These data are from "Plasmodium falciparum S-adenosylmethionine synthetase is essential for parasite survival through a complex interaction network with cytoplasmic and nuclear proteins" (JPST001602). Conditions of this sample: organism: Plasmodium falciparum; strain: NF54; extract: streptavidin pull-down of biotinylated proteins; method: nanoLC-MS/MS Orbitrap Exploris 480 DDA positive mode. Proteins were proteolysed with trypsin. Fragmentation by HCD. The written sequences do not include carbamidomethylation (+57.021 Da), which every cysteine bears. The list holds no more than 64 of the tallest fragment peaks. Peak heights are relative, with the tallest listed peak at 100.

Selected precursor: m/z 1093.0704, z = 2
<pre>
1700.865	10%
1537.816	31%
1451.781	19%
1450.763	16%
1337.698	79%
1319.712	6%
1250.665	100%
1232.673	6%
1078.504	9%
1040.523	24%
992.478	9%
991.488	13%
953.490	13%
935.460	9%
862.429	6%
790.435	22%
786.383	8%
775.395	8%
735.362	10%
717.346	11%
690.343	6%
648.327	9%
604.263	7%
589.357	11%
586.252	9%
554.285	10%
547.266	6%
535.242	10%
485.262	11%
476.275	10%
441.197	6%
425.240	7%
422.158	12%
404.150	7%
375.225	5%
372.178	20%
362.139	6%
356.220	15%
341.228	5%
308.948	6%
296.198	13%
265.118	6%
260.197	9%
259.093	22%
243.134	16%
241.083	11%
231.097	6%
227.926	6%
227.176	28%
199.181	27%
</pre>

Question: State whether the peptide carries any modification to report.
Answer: The answer is no.

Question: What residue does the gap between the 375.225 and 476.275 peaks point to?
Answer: Here the gap is 101.050, a match for threonine (T) with its residue mass of 101.048.

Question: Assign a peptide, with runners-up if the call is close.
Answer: ILEEYSLSPLSYSNLTDLK - 0.99

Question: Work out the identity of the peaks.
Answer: a(2) at 199.18, b(2) at 227.18, internal EE-CO at 231.10, internal EE-H2O at 241.08, internal LE at 243.13, internal EE at 259.09, y(2) at 260.20, b(3) at 356.22, internal LEE at 372.18, y(3) at 375.23, internal EEY at 422.16, y(4) at 476.28, b(4) at 485.26, internal LEEY at 535.24, y(5) at 589.36, b(5) at 648.33, b(6)-H2O at 717.35, b(6) at 735.36, y(7) at 790.44, b(8) at 935.46, y(8) at 953.49, y(9) at 1040.52, y(11)-H2O at 1232.67, y(11) at 1250.67, y(12) at 1337.70, y(13) at 1450.76, y(14) at 1537.82, y(15) at 1700.87